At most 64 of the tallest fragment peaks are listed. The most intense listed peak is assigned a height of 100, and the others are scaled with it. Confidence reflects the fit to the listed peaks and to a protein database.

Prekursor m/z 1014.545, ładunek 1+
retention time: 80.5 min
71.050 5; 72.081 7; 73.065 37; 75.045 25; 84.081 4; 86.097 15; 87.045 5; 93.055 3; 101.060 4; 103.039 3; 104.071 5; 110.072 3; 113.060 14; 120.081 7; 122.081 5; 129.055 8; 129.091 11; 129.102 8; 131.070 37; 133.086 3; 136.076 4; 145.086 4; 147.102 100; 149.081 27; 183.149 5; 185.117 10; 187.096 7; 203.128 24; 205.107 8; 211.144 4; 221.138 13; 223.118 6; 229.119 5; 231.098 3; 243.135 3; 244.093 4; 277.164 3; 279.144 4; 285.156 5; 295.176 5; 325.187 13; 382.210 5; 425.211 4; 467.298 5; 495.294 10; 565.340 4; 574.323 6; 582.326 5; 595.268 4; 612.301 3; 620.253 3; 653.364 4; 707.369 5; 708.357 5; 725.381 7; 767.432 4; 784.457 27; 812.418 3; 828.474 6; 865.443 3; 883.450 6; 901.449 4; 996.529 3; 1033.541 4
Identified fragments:
m/z 574.323: y6
m/z 784.457: y8 +PI
m/z 231.098: b2 +TE
m/z 612.301: b6
m/z 725.381: b7 +L
m/z 812.418: b8 +S
m/z 883.450: b9 +A
m/z 767.432: y8-NH3
m/z 595.268: b6-NH3
m/z 707.369: b7-H2O
m/z 708.357: b7-NH3
m/z 865.443: b9-H2O
m/z 996.529: parent-H2O
m/z 86.097: immonium L/I
Interpretation: TEPINGLSAL
Estimated confidence: high
PTMs: none; Elemental formula: C44H75N11O16; Bonds covered: 6 of 9; From protein: Ankyrin repeat and EF-hand domain-containing protein 1 (ANKEF1, Q9NU02); Residues: 43-52; Residues whose order the peaks leave open: T1-E2, P3-I4, N5-G6

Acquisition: Organism of origin: Homo sapiens. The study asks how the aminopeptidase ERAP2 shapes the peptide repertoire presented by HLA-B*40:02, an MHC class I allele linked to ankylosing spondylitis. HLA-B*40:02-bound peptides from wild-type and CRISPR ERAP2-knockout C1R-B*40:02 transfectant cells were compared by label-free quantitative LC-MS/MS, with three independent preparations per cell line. The sample: strain: HMy2.C1R transfected with HLA-B*40:02; material: B lymphoblastoid cells; extract: HLA class I-bound peptides (W6/32 immunoaffinity, acid elution). Peptides analyzed as is, no protease digest. Mass spectrometer: Q Exactive. Fragmentation method: HCD.